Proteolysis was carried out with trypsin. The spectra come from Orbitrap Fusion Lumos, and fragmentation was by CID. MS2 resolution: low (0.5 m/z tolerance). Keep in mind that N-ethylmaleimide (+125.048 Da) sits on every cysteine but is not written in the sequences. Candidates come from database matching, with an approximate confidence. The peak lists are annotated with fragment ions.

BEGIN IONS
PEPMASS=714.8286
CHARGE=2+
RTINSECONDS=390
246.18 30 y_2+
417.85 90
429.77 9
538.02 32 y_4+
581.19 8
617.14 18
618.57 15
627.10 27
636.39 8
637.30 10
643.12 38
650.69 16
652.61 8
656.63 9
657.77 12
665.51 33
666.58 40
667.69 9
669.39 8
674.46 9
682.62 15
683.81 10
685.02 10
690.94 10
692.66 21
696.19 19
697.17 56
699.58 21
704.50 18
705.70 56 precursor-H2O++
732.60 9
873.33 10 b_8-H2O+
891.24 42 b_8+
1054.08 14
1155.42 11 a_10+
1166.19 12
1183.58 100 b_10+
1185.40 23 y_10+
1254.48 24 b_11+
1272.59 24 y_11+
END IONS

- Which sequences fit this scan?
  {"RSPNSYGEYEAR": "99%"}

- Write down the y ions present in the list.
  y2, y4, y10 and y11.

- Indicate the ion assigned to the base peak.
  m/z 1183.58 represents b_10+, namely the first 10 residues (RSPNSYGEYE), charge 1+.

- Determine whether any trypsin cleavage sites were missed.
  Cleavage did not occur after R1; the total is 1.

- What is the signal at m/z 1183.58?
  The signal at m/z 1183.58 is annotated b_10+: the first 10 residues (RSPNSYGEYE), charge 1+.